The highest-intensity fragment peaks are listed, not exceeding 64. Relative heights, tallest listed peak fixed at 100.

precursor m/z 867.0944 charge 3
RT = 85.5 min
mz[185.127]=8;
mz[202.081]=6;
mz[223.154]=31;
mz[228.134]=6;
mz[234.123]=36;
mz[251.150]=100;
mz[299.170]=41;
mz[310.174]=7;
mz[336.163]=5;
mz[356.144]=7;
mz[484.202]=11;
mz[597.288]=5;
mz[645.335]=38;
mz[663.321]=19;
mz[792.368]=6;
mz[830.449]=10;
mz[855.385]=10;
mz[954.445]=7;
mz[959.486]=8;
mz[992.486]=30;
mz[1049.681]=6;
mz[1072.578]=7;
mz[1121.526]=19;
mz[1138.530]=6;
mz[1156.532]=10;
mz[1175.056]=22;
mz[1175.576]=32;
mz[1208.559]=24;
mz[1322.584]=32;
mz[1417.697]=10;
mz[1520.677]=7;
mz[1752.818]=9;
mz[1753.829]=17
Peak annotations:
y2: 310.174
y5: 645.335
y7: 830.449
y8: 959.486
y9: 1072.578
y12: 1417.697
y15: 1752.818
y20++: 1175.056
b2: 251.150
a2: 223.154
internal PTH: 336.163
internal PEE: 356.144
internal PEEQ: 484.202
internal PEEQI: 597.288
y15 isotope: 1753.829
Best candidate: LHPEEQISFTSEEIEGKPTHYK
How sure: 90%
Modified residues: none; Calculated mass: 2598.2602 Da; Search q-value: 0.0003; Organism: Saccharomyces cerevisiae; Precursor neutral mass: 2598.261 Da

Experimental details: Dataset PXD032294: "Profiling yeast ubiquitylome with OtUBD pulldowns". The biological material was derived from Saccharomyces cerevisiae. Sample conditions: material: whole cell lysate, affinity pulldown eluate; medium: YPD; time: mid-exponential phase. The enzyme used for digestion was trypsin. The mass spectrometer was Q Exactive.